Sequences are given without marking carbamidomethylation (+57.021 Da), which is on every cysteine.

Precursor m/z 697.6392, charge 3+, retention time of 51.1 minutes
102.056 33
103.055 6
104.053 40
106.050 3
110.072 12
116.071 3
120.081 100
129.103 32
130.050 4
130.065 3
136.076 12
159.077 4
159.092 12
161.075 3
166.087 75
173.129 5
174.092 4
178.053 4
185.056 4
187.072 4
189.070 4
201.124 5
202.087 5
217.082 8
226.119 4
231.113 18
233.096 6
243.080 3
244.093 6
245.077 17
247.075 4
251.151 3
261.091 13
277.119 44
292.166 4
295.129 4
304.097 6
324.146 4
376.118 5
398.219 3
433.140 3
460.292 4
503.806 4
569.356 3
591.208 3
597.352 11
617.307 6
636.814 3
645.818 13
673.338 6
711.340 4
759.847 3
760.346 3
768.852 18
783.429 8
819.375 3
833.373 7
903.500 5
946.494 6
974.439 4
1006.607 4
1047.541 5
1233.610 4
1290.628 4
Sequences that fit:
#1 KAFLHWYTGEGMDEMEF (high)
Error: +2.1 ppm
Share of listed intensity explained: 80%
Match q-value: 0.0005
Precursor neutral mass: 2089.896 Da
Termini: one end was not made by the enzyme
Order not shown by the fragments: K1-L4, G9-E10
Fragment annotation:
166.087  y1
295.129  y2
460.292  b4
597.352  b5
783.429  b6
946.494  b7
1047.541  b8
1233.610  b10
617.307  b10^2
1290.628  b11
645.818  b11^2
711.340  b12^2
768.852  b13^2
833.373  b14^2
277.119  y2-H2O
636.814  b11-H2O^2
759.847  b13-H2O^2
569.356  a5
159.077  internal TG
161.075  internal GM-CO
187.072  internal GE
189.070  internal GM
217.082  internal DE-CO
233.096  internal EM-CO
243.080  internal EM-H2O
244.093  internal GEG
245.077  internal DE
247.075  internal MD
251.151  internal LH
261.091  internal EM
304.097  internal GMD
324.146  internal HW
376.118  internal MDE
398.219  internal FLH
433.140  internal EGMD
102.056  immonium E
104.053  immonium M
110.072  immonium H
120.081  immonium F
136.076  immonium Y
159.092  immonium W
760.346  b13-H2O^2 M+1

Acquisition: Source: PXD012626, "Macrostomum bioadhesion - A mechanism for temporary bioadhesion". Taxon: Macrostomum lignano. Recorded for this sample: strain: DV1; material: tail tissue; extract: deglycosylated. Digestion enzyme: Lys-N. The instrument in this experiment was Q Exactive; ions were fragmented by HCD.